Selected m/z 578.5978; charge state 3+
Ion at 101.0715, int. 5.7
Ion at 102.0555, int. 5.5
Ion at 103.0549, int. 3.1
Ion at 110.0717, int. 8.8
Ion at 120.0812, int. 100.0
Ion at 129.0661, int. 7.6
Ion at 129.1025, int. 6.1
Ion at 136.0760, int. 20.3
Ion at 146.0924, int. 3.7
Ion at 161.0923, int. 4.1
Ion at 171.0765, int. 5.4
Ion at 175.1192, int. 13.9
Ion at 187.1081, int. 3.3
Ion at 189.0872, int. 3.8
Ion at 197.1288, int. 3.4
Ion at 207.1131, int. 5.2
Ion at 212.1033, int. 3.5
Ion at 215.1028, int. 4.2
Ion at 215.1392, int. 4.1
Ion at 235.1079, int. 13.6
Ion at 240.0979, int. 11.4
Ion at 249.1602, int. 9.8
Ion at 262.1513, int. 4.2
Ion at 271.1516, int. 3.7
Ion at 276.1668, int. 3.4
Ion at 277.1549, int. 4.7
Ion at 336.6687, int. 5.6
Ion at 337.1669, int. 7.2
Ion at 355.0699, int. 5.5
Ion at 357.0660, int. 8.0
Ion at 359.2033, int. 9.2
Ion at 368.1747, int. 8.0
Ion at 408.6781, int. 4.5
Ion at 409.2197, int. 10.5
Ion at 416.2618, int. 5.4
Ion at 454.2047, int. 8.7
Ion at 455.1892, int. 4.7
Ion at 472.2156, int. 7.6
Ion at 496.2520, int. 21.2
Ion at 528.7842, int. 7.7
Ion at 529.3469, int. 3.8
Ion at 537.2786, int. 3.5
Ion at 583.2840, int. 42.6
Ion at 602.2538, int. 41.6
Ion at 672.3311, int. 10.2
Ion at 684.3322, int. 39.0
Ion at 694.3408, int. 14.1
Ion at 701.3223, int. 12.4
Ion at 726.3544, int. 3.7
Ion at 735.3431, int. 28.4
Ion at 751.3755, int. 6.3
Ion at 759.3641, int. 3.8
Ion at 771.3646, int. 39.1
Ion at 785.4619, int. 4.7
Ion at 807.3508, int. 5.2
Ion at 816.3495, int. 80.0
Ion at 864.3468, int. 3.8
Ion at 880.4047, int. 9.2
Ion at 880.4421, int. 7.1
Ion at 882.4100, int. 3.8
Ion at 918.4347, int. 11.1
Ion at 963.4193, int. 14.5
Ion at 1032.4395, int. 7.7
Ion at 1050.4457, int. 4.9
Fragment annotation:
175.1192  y1 +R
262.1513  y2 +S
409.2197  y3 +F
496.2520  y4 +S
583.2840  y5 +S
684.3322  y6 +T
771.3646  y7 +S
918.4347  y8 +F
271.1516  b2 +NR
602.2538  b5 +TN[+0.9840]D
701.3223  b6 +V
816.3495  b7 +D
408.6781  b7(2+)
963.4193  b8 +F
1050.4457  b9 +S
1032.4395  b9-18
161.0923  int(ST-28)
171.0765  int(ST-18)
187.1081  int(DV-28)
189.0872  int(ST)
207.1131  int(FS-28)
215.1028  int(DV)
235.1079  int(FS)
120.0812  immonium F
Interpretation: NRTN[+0.9840]DVDFSTSSFSR, likely, 70%; N[+0.9840]RTNDVDFSTSSFSR, unlikely, 25%
These differ only in where the modification sits.
Protein: Zinc finger MYM-type protein 2 (ZMYM2, Q9UBW7)
Species: Homo sapiens

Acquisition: Material from Homo sapiens was analysed. The sample: strain: U2OS; material: cells; method: Q Exactive HF; fraction: F2. The sample was digested using trypsin. Fragmentation used: HCD.